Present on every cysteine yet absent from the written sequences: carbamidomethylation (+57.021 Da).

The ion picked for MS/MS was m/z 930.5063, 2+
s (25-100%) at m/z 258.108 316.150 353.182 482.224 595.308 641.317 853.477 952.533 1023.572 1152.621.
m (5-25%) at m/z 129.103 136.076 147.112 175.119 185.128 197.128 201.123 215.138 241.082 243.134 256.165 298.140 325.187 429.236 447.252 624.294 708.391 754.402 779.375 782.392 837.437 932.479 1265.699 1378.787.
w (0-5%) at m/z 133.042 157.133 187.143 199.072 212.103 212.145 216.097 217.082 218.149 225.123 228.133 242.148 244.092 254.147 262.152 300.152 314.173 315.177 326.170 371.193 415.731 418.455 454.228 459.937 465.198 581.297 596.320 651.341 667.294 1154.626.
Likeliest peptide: [Gln->pyro-Glu]-QIQELIEAVVLPMTHR
Confidence: 99%
Chemical formula: C83H138N22O24S
Bonds covered: 11 of 15
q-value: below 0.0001
Observed mass: 1858.998 Da
Identified fragments:
mz,ion
482.224,b4
1152.621,y10
353.182,b3
641.317,y5
595.308,b5
1023.572,y9
952.533,y8
853.477,y7
258.108,internal QE
175.119,y1
1265.699,y11
754.402,y6
624.294,y5-17
708.391,b6
243.134,internal EL
837.437,b7
197.128,a2
1378.787,y12
325.187,a3
215.138,internal EL-28
371.193,internal IQE
242.148,internal IQ
465.198,b4-17
454.228,a4
225.123,b2
314.173,internal IEA

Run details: Sample origin: Schistosoma mansoni. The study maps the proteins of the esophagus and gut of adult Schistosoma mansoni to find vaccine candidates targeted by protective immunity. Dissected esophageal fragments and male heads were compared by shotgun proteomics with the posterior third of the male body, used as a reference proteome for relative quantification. Sample conditions: material: male head; time: adult, 45 days after mouse infection; sex: male. The peptides result from digestion with trypsin.